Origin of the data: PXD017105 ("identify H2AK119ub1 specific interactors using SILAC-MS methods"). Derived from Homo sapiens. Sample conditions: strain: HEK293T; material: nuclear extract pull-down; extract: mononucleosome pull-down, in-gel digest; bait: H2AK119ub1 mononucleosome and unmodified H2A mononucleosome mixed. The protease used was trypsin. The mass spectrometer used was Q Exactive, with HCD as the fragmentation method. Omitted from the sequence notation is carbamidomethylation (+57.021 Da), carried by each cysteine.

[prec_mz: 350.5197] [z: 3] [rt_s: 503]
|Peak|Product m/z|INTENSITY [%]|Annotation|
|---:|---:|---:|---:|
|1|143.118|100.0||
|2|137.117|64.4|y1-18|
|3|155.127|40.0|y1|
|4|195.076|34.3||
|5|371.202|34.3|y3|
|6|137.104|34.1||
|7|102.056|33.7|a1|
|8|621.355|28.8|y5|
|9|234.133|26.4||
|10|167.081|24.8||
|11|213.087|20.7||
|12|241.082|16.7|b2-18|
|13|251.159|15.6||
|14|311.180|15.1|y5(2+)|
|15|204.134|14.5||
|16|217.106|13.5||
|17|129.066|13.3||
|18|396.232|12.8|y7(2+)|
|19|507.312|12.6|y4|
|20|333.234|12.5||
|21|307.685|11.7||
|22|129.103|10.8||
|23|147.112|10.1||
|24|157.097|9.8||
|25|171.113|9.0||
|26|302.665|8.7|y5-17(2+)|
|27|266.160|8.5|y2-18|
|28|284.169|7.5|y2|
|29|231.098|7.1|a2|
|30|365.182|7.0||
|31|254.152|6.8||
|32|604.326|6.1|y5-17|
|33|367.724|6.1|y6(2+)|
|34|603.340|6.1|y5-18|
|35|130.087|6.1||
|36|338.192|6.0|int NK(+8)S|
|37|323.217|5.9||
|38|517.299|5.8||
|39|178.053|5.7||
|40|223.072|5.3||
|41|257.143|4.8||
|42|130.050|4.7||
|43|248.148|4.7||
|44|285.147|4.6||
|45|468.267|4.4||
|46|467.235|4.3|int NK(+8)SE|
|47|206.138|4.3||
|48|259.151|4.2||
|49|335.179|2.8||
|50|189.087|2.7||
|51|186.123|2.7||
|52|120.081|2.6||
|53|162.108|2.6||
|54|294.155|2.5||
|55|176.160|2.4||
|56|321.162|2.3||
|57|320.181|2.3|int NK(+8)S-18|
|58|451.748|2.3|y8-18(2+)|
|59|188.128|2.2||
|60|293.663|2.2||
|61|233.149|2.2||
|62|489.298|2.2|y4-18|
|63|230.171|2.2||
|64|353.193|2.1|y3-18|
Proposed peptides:
  EEGINK(+8)SEK(+8), near certain
Modifications: a heavy SILAC label on K6 and a heavy SILAC label on K9
Elemental formula: C30[13C]12H72N8[15N]4O18
Calculated monoisotopic mass: 1048.5372 Da
Error: +0.1 ppm
Intensity explained: 41%
Bonds covered: 7 of 8
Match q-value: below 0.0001
Protein's organism: Homo sapiens
Observed mass: 1048.537 Da